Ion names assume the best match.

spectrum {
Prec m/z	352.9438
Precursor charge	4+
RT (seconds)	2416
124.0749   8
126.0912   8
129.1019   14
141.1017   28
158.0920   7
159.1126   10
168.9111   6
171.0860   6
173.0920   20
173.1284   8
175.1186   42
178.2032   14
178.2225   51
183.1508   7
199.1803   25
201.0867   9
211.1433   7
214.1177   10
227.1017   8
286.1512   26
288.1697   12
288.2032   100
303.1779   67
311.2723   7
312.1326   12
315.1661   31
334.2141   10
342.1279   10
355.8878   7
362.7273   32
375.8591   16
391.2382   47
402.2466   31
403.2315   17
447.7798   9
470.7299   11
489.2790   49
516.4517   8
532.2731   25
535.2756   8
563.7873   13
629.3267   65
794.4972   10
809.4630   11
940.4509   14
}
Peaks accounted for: y1-NH3 at 158.0920; y1 at 175.1186; a2 at 199.1803; y2 at 288.2032; internal-SSH at 312.1326; y5(2+) at 315.1661; internal-PED at 342.1279; y3 at 403.2315; y8(2+) at 470.7299; y4 at 532.2731; y5 at 629.3267; y8 at 940.4509
Peptide: LLK[GG]SSHPEDLR (secure, 99%)
Modifications: a diglycine remnant of ubiquitin on K3 | Formula: C60H101N19O20 | Monoisotopic mass: 1407.7470 Da | Backbone bonds with an ion: 6 of 10 | Species: Homo sapiens | Precursor neutral mass: 1407.746 Da | Order not fixed by the main ion series: L1-K3, S4-H6

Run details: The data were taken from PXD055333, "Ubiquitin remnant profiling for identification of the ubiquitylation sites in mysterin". Taxon: Homo sapiens. Sample conditions: strain: HEK293T; material: cells; extract: K-ε-GG ubiquitin remnant peptide enrichment. Digest: trypsin. Fragment spectra were generated by HCD and measured on Orbitrap Fusion Lumos.